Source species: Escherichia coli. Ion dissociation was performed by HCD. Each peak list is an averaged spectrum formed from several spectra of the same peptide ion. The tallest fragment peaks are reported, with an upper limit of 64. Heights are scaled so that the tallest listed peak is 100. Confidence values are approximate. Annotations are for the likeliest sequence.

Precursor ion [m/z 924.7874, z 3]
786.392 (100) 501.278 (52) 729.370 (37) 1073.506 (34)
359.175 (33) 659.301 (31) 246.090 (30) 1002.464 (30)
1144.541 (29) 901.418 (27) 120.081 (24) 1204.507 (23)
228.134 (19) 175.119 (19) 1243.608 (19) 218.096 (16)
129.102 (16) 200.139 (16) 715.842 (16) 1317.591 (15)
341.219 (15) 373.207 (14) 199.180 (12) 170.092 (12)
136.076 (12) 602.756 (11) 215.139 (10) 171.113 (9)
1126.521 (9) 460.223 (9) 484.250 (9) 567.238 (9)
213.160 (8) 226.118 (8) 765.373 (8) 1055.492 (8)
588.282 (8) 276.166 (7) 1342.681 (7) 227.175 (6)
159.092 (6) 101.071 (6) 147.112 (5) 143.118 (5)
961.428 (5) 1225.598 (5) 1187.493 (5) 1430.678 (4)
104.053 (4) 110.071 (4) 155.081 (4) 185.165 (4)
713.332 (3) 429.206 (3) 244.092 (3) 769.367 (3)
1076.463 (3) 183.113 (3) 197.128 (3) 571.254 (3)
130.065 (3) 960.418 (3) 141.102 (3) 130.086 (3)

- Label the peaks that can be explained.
  Imm-Q: 101.071
Imm-M: 104.053
internal-VA-CO: 143.118
internal-GP: 155.081
internal-VA: 171.113
y(1): 175.119
internal-LV-CO: 185.165
internal-IT-H2O: 197.128
internal-IL-CO: 199.180
internal-LV: 213.160
internal-IT: 215.139
a(2): 218.096
internal-PQ: 226.118
internal-IL: 227.175
internal-DGA: 244.092
b(2): 246.090
y(2): 276.166
internal-VVAA: 341.219
b(3): 359.175
b(4): 460.223
y(4)-NH3: 484.250
y(4): 501.278
b(6)-NH3: 571.254
b(6): 588.282
y(6): 729.370
b(8)-H2O: 769.367
y(7): 786.392
y(8): 901.418
b(9): 961.428
y(9): 1002.464
y(10)-H2O: 1055.492
y(10): 1073.506
y(11)-H2O: 1126.521
y(11): 1144.541
b(12): 1204.507
y(12)-H2O: 1225.598
y(12): 1243.608
b(13): 1317.591
y(13): 1342.681
b(14): 1430.678

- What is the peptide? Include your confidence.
  NMITGAAQM[+43.0058]DGAILVVAATDGPMPQTR - 99%

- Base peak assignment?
  Assignment for m/z 786.392: y(7), i.e. the last 7 residues (GPMPQTR), charge 1+.